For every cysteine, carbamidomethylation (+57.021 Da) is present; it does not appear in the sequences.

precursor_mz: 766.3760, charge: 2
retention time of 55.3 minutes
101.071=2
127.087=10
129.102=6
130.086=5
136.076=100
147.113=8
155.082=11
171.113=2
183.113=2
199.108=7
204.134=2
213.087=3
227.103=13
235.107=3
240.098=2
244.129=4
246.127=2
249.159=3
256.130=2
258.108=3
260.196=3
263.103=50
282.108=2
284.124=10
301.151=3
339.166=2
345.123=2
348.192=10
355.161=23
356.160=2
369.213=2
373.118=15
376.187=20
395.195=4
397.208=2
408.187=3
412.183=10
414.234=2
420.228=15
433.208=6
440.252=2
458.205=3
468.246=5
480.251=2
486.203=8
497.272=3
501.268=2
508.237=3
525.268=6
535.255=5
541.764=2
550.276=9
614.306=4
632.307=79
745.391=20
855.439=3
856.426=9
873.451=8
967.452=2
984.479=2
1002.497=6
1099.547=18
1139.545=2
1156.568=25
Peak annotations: imm. Y 136.076, y5 632.307, b2 263.103, y10 1156.568, int(PEQ) 355.161, b3 376.187, y6 745.391, y9 1099.547, int(PDC) 373.118, y3 420.228, int(PE) 227.103, int(GP) 155.082, int(GPE) 284.124, a3 348.192, int(GPEQ) 412.183, int(GP-28) 127.087, y9^2 550.276, y7-17 856.426, int(LPDC) 486.203, y1 147.113, y7 873.451, int(PE-28) 199.108, b4 433.208, y1-18 129.102, y8 1002.497, int(PEQL) 468.246, y4 535.255, y1-17 130.086, y2 260.196, int(EQ) 258.108, a2 235.107, int(PD) 213.087, y7-18 855.439, y8-18 984.479, y9-17^2 541.764, y10-17 1139.545, imm. Q 101.071, int(EQ-18) 240.098, int(LGPE) 397.208, int(LG) 171.113
Sequence: [+42.0106]-GYLGPEQLPDCLK (prob. 0.99)
Molecular formula: C68H106N16O22S
Calculated monoisotopic mass: 1530.7388 Da
Bonds covered: 11 of 12
Source protein: Malate dehydrogenase, mitochondrial (MDH2, P40926)
Location: 79-91
Taxon: Homo sapiens
Order not fixed by the main ion series: G1-Y2

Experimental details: The biological material was derived from Homo sapiens. Sample details: run type: fraction series; material: post-mortem brain tissue; clinical group: dementia; fraction: ERLIC fraction 10. Protein cleavage by trypsin. The data were collected using HCD fragmentation.